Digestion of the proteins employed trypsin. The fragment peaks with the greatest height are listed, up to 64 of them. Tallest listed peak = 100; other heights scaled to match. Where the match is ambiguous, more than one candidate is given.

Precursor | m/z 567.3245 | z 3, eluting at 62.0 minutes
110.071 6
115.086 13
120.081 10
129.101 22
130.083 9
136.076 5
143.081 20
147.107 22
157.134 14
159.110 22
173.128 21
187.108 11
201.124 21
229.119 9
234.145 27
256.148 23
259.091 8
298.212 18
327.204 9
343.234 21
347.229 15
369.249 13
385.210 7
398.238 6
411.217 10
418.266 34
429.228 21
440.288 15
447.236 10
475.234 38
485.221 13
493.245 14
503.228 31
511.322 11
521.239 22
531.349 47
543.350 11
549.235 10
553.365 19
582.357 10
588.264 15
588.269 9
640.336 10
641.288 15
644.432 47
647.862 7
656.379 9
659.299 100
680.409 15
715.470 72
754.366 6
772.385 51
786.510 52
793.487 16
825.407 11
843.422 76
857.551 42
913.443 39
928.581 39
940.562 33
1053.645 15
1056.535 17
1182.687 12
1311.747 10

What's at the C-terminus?
Lysine, K.

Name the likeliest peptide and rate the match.
DKDTQALAAAALLALSK
Match confidence: confident
Could also be: none found

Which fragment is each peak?
659.30 [b6], 843.42 [b8], 715.47 [y7], 786.51 [y8], 772.39 [b7], 531.35 [y5], 644.43 [y6], 857.55 [y9], 928.58 [y10], 418.27 [y4], 234.15 [y2], 129.10 [y1-H2O], 201.12 [y4-NH3 2+], 143.08 [int. AA], 298.21 [int. ALL], 1056.54 [b11], 588.26 [b5], 641.29 [b6-H2O], 347.23 [y3], 493.25 [b10 2+], 369.25 [int. AALL], 115.09 [int. AA-CO], 825.41 [b8-H2O], 327.20 [int. ALAA], 754.37 [b7-H2O]

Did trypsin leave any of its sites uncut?
1: after K2.

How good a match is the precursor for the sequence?
Calc. m/z 567.3245, error 0.0 ppm.

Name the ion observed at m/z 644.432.
You are looking at y6 at m/z 644.432, which corresponds to the last 6 residues (LLALSK), charge 1+.

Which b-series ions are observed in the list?
b5, b6, b7, b8, b10 and b11.